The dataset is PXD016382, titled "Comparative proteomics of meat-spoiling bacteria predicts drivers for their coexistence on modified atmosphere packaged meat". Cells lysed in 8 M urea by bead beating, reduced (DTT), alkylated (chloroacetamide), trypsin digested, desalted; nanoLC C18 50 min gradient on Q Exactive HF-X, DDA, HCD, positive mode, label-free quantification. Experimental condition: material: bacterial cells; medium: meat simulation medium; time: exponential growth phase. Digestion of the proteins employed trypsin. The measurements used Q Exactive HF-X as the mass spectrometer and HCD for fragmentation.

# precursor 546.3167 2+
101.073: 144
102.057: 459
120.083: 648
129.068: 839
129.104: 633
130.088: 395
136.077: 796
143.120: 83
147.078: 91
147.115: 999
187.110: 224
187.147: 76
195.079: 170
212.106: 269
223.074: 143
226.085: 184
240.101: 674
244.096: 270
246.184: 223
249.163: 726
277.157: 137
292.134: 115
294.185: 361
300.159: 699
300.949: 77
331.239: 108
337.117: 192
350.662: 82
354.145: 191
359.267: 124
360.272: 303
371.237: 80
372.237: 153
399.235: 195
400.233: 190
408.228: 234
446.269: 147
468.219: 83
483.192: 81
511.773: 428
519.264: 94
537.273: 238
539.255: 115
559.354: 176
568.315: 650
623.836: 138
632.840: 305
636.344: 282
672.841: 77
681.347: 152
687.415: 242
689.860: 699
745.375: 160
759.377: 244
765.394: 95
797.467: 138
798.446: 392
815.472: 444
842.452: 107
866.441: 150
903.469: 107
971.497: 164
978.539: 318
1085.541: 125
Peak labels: 147.115 is y1, 331.239 is y3, 446.269 is y4, 559.354 is y5, 687.415 is y6, 815.472 is y7, 978.539 is y8, 277.157 is b2, 129.104 is y1-H2O, 130.088 is y1-NH3, 797.467 is y7-H2O, 798.446 is y7-NH3, 399.235 is y7-H2O 2+, 249.163 is a2, 300.159 is int. LDA, 101.073 is Imm-Q, 136.077 is Imm-Y
Ranked matches:
1. IYQQLDAIK	99%
PTMs: none | Molecular formula: C50H82N12O15 | Matched intensity: 38% | Bonds covered: 7 of 8 | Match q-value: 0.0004 | Neutral mass: 1090.619 Da | Order not fixed by the main ion series: A7-I8